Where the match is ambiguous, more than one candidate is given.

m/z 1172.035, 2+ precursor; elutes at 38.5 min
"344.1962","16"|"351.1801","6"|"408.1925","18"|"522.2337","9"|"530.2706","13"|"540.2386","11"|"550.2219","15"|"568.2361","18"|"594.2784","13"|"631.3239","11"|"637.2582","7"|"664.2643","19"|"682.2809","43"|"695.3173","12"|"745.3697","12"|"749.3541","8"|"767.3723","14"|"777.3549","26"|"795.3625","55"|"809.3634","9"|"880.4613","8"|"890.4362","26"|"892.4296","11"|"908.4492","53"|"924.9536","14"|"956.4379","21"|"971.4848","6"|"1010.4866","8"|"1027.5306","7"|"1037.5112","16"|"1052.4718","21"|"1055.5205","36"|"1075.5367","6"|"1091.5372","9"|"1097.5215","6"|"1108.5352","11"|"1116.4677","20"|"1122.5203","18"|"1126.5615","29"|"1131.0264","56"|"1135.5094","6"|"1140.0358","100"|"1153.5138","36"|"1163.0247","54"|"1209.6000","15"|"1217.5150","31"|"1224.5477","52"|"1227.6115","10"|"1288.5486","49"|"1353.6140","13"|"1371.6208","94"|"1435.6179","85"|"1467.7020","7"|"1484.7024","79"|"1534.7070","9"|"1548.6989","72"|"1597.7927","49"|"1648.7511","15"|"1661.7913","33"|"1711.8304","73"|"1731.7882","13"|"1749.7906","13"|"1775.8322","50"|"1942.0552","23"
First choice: EEATHNLLFATC[+57.0215]FNTWGGM[+15.9949]K
Posterior probability: 99%
Competing matches: none in contention
Formula: C103H151N27O32S2; Calculated monoisotopic mass: 2342.0460 Da; Bonds covered: 12 of 19; Precursor neutral mass: 2342.055 Da; Residues whose order the peaks leave open: E1-H5, G17-K20
Matched peaks:
408.1925	y(4)
594.2784	y(5)
695.3173	y(6)
809.3634	y(7)
956.4379	y(8)
1116.4677	y(9)
1217.5150	y(10)
1288.5486	y(11)
1435.6179	y(12)
1548.6989	y(13)
1661.7913	y(14)
1775.8322	y(15)
568.2361	b(5)
682.2809	b(6)
795.3625	b(7)
908.4492	b(8)
1055.5205	b(9)
1126.5615	b(10)
1227.6115	b(11)
1534.7070	b(13)
1648.7511	b(14)
1749.7906	b(15)
344.1962	y(4)-CH4SO
530.2706	y(5)-CH4SO
631.3239	y(6)-CH4SO
745.3697	y(7)-CH4SO
892.4296	y(8)-CH4SO
1052.4718	y(9)-CH4SO
1153.5138	y(10)-CH4SO
1224.5477	y(11)-CH4SO
1371.6208	y(12)-CH4SO
1484.7024	y(13)-CH4SO
1597.7927	y(14)-CH4SO
1711.8304	y(15)-CH4SO
550.2219	b(5)-H2O
664.2643	b(6)-H2O
777.3549	b(7)-H2O
890.4362	b(8)-H2O
1037.5112	b(9)-H2O
1108.5352	b(10)-H2O
1209.6000	b(11)-H2O
1731.7882	b(15)-H2O
767.3723	a(7)
880.4613	a(8)
1027.5306	a(9)
1140.0358	p-CH4SO^2
1163.0247	p-H2O^2

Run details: The sample is from Arabidopsis thaliana. The peptides come from proteins digested with trypsin. Data were collected on Q Exactive.